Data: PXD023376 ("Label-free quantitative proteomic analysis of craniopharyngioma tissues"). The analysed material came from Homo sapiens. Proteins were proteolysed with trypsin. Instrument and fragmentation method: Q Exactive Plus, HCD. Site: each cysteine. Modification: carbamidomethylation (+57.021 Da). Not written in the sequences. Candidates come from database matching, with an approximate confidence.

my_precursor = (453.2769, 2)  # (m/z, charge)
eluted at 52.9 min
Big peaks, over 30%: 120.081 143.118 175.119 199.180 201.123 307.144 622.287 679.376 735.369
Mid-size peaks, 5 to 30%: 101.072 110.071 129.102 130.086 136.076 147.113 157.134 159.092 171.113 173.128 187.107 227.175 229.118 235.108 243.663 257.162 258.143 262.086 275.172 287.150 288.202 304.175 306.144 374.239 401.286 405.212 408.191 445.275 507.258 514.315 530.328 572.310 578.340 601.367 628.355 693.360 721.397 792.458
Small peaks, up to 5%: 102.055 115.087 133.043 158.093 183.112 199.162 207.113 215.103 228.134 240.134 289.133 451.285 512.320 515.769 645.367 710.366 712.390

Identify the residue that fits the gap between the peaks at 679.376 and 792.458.
The step is 113.082; leucine or isoleucine (L/I) has residue mass 113.084 and matches it.

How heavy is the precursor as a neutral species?
904.539 Da, found by subtracting 1.00728 from the m/z and multiplying the difference by 2.

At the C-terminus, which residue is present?
K, lysine.

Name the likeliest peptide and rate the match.
IISFAVQK
How sure: 99%

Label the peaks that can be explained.
F immonium	120.081
a2	199.180
y6	679.376
y1-18	129.102
int(SFA)	306.144
y1	147.113
y2	275.172
y2-17	258.143
y1-17	130.086
y7	792.458
int(SFAV)	405.212
y2-18	257.162
b2	227.175
Q immonium	101.072
y3	374.239
y4	445.275
Looks chimeric with: GLLDVTCK [z=2] - b2 171.113, y2 307.144, y3 408.191, y4 507.258, y5 622.287, y6 735.369